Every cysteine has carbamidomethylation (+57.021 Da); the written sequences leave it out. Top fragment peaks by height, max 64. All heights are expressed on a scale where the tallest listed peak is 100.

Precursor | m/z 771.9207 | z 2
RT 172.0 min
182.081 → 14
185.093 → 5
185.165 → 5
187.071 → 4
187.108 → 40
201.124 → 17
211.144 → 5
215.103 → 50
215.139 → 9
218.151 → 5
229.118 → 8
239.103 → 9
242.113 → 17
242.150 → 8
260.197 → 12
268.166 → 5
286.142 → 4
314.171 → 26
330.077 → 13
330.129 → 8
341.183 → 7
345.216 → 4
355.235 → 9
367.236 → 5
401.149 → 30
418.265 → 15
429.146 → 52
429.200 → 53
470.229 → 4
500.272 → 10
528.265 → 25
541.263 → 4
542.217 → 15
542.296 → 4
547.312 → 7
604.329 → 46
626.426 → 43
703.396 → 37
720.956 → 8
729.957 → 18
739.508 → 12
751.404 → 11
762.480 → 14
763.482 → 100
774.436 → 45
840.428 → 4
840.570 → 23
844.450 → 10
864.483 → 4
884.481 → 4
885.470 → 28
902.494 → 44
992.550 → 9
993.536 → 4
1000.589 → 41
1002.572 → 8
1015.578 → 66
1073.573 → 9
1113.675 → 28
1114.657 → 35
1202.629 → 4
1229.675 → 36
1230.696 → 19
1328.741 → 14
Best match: DVVN(+0.98)VLQAVGESLAK
Probability correct: 0.99
Modified residues: deamidation on N4 | Error: -2.1 ppm | Bonds covered: 11 of 14 | Protein: GRIP and coiled-coil domain-containing protein 2 (GCC2, Q8IWJ2) | Position in protein: 778-792 | Organism: Homo sapiens
Peak identities: y2 at 218.151, y4 at 418.265, y5 at 547.312, y6 at 604.329, y7 at 703.396, y8 at 774.436, y9 at 902.494, y10 at 1015.578, y11 at 1114.657, y12 at 1229.675, y13 at 1328.741, b2 at 215.103, b3 at 314.171, b4 at 429.200, b5 at 528.265, y2-NH3 at 201.124, y9-H2O at 884.481, y9-NH3 at 885.470, b7-H2O at 751.404, a2 at 187.108, a5 at 500.272, int(GE) at 187.071, int(LQ) at 242.150, int(VGE) at 286.142

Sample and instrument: The sample was sourced from Homo sapiens. Recorded for this sample: run type: fraction series; material: cell lysate tryptic digest; method: 2D SCX-RP UHPLC-MS/MS, long gradients; fraction: SCX 10 mM salt step. The enzyme used for digestion was trypsin. Fragmentation by HCD.